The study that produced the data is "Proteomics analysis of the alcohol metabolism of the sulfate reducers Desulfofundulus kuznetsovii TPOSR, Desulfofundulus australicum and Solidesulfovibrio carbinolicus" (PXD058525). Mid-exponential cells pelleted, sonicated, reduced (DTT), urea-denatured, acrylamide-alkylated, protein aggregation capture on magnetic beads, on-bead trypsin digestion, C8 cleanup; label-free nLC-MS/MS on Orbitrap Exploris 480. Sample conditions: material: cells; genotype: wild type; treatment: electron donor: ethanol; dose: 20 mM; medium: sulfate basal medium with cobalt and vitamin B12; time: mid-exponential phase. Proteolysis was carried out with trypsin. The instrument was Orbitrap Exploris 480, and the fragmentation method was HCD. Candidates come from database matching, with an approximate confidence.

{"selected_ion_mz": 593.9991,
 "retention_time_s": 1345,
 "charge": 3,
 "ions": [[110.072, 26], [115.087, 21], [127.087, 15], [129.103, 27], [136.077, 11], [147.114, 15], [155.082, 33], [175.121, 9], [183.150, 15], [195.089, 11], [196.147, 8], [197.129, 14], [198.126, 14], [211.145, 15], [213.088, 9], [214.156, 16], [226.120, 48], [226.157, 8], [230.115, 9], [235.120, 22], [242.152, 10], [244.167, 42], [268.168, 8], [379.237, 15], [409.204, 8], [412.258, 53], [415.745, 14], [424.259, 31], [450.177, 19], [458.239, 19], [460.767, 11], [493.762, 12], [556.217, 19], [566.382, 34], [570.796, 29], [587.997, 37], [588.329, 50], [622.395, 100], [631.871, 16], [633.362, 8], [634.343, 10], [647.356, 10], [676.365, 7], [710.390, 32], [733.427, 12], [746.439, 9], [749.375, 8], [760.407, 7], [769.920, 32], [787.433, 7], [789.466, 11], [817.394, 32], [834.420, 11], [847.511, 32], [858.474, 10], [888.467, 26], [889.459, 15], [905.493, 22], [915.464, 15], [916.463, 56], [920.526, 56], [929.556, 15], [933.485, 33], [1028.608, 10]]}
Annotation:
m/z 147.11: y(1)
m/z 244.17: y(2)
m/z 412.26: y(4)
m/z 622.40: y(6)
m/z 847.51: y(8)
m/z 424.26: y(8)++
m/z 769.92: y(14)++
m/z 242.15: b(2)
m/z 834.42: b(7)
m/z 933.49: b(8)
m/z 129.10: y(1)-H2O
m/z 226.16: y(2)-H2O
m/z 733.43: y(7)-NH3
m/z 415.75: y(8)-NH3++
m/z 929.56: y(9)-NH3
m/z 710.39: y(13)-H2O++
m/z 817.39: b(7)-NH3
m/z 916.46: b(8)-NH3
m/z 458.24: b(8)-H2O++
m/z 570.80: b(10)-H2O++
m/z 676.37: b(12)-NH3++
m/z 760.41: b(14)-NH3++
m/z 214.16: a(2)
m/z 905.49: a(8)
m/z 588.00: parent-H2O+++
m/z 588.33: parent-NH3+++
m/z 183.15: PL-CO internal
m/z 197.13: VP internal
m/z 198.13: PQ-CO internal
m/z 211.15: PL internal
m/z 226.12: PQ internal
m/z 379.24: PLPA internal
m/z 136.08: imm. Y
Likeliest peptide: QLTDRYGVPQPLPAPK
Estimated confidence: 0.90
Molecular formula: C81H130N22O23 | Monoisotopic mass: 1778.9679 Da | Precursor mass error: +4.2 ppm | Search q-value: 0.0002 | Neutral mass: 1778.975 Da | Order not shown by the fragments: Q1-L2, T3-G7, P9-Q10, P11-L12, P13-A14